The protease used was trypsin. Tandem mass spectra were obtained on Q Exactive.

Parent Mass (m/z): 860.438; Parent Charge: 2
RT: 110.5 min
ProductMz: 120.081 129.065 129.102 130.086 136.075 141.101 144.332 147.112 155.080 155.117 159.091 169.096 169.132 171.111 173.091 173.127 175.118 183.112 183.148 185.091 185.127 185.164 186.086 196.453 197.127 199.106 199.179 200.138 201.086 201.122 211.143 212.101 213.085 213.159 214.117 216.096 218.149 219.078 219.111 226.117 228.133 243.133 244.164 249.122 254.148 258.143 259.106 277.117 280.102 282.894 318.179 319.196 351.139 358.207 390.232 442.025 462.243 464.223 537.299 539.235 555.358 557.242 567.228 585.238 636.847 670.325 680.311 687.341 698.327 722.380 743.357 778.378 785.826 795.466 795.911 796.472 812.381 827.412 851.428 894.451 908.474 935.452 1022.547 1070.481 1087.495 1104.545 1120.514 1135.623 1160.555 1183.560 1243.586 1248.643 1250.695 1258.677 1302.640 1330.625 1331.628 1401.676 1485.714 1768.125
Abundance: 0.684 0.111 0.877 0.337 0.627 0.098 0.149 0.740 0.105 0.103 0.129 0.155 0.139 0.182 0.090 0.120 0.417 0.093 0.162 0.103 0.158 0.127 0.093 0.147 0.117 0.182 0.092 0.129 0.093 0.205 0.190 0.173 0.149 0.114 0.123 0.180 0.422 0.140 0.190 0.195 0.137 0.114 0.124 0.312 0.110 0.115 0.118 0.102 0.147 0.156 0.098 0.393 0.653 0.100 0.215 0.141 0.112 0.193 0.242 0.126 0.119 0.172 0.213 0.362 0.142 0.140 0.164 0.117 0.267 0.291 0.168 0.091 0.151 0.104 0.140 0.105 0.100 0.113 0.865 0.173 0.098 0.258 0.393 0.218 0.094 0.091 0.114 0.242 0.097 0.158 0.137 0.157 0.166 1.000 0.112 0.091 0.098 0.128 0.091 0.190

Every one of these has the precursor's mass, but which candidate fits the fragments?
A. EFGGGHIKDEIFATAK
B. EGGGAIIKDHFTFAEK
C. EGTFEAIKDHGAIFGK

Best fit: A

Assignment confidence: firm
Peak identities: 147.112 (y1); 218.149 (y2); 319.196 (y3); 390.232 (y4); 537.299 (y5); 894.451 (y8); 1022.547 (y9); 1135.623 (y10); 636.847 (y11²⁺); 722.380 (y14²⁺); 795.911 (y15²⁺); 277.117 (b2); 585.238 (b6); 698.327 (b7); 1070.481 (b10); 1183.560 (b11); 1330.625 (b12); 1401.676 (b13); 129.102 (y1-H2O); 130.086 (y1-NH3); 200.138 (y2-H2O); 201.122 (y2-NH3); 259.106 (b2-H2O); 567.228 (b6-H2O); 680.311 (b7-H2O); 743.357 (b14-NH3²⁺); 778.378 (b15-H2O²⁺); 249.122 (a2); 557.242 (a6); 670.325 (a7); 1302.640 (a12); 851.428 (p-H2O²⁺); 120.081 (imm(F)); 1331.628 (b12 iso1)